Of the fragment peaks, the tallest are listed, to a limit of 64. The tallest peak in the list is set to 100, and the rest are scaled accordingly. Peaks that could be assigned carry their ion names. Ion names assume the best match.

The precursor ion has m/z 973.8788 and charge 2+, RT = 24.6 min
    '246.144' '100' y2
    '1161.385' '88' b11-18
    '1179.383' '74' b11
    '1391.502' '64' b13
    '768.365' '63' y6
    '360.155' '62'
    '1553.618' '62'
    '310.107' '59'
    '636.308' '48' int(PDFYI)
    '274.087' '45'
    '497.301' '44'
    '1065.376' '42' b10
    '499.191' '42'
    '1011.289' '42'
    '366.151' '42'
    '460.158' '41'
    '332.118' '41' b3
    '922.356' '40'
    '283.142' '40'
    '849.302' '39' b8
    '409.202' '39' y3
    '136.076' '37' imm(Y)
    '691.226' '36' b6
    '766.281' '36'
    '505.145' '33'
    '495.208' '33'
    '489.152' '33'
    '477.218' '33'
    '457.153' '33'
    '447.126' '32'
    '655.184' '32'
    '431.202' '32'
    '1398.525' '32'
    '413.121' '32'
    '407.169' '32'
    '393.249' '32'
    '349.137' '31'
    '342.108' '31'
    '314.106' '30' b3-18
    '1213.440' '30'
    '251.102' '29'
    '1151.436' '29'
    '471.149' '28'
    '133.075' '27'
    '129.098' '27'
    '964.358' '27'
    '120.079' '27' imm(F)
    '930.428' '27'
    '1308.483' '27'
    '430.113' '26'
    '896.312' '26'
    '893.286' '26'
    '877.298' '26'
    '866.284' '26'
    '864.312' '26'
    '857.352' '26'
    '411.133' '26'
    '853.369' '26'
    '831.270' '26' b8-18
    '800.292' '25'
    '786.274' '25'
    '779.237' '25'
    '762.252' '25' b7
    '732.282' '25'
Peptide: DESEDDASDTNPDFYIN
Chance of being right: 99%
Elemental formula: C80H111N19O38
Calculated mass: 1945.7337 Da
Mass error: +4.8 ppm
Explained intensity: 33%
Backbone bonds with an ion: 9 of 16
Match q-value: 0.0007
From protein: Cation-independent mannose-6-phosphate receptor (IGF2R, P11717)
Protein's organism: Homo sapiens

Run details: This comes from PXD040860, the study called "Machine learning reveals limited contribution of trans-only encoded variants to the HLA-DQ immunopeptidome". Organism(s): Homo sapiens. Sample conditions: run type: fraction series; strain: IHW09031; material: HLA-homozygous B lymphoblastoid cells; medium: RPMI with 15% fetal bovine serum and sodium pyruvate; extract: HLA-DQ-bound peptides (SPVL3 antibody affinity eluate); fraction: RP-HPLC fraction 20. Which protease was used? None; the peptides were measured undigested. Data were collected on TripleTOF 5600.